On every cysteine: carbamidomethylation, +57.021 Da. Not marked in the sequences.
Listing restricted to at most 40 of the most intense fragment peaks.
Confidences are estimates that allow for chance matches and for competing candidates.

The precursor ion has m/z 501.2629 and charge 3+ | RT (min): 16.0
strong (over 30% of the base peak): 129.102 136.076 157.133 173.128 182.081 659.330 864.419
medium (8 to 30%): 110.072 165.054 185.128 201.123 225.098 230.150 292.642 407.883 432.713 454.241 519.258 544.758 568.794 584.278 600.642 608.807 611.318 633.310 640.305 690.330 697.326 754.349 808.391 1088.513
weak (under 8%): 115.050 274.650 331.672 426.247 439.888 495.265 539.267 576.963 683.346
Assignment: AITKSHPQRSDVY, near certain, 99%
Mods: none
Chemical formula: C65H104N20O21
Calculated mass: 1500.7685 Da
Error: -1.1 ppm
Bond coverage: 6 of 12
Species: Homo sapiens
Specificity: one end was not made by the enzyme
Order not shown by the fragments: A1-I2, S5-H6, P7-D11
Annotated peaks: 110.072 = imm H; 136.076 = imm Y; 157.133 = a2; 182.081 = y1; 185.128 = b2; 225.098 = internal SH; 230.150 = internal TK; 432.713 = y7^2+; 439.888 = y11^3+; 454.241 = internal TKSH; 544.758 = y9^2+; 584.278 = internal PQRSD; 608.807 = y10^2+; 611.318 = b11^2+; 659.330 = y11^2+; 683.346 = internal PQRSDV; 864.419 = y7; 1088.513 = y9

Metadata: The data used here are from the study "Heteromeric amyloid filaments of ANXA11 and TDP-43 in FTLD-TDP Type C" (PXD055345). The biological source of the sample is Homo sapiens. Sample details: material: prefrontal cortex, sarkosyl-insoluble filament extract; clinical group: FTLD-TDP type C; extract: sarkosyl-insoluble, chymotrypsin digest; fraction: 2. The protease used was chymotrypsin. How were the spectra acquired? On Q Exactive Plus, using HCD.